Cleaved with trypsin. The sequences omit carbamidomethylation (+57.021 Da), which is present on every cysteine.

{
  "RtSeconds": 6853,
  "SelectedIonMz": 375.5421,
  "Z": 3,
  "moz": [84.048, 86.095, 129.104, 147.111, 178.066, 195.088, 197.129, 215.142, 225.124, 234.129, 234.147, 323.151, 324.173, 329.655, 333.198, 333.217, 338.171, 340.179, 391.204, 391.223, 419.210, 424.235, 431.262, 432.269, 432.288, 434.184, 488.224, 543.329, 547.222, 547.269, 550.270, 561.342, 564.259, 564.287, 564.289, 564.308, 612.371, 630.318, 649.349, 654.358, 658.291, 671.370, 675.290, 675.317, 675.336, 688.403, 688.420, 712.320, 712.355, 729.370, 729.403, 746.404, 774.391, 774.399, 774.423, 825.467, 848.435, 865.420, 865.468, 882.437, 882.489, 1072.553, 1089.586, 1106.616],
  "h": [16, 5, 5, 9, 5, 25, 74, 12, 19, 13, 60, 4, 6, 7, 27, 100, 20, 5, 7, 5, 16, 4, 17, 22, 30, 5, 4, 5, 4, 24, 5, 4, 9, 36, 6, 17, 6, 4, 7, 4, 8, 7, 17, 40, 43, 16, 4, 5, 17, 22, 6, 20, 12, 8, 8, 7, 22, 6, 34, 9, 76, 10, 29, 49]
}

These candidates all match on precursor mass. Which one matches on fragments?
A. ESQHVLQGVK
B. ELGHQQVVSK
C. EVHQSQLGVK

The peptide is ELGHQQVVSK (B). b and y ion matches: 2 for A, 7 for B and 1 for C.

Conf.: confident, 99%
Identified fragments:
333.217	y3
882.489	y8
234.147	y2
675.317	b6-H2O
865.468	y8-NH3
432.288	y4
195.088	int GH
547.269	b5-H2O
338.171	b6-H2O(2+)
225.124	b2-H2O
419.210	b4-H2O
688.403	y6
84.048	imm. E-H2O
774.391	b7-H2O
215.142	a2
147.111	y1
825.467	y7
671.370	y6-NH3
129.104	y1-H2O
86.095	imm. L/I
323.151	int GHQ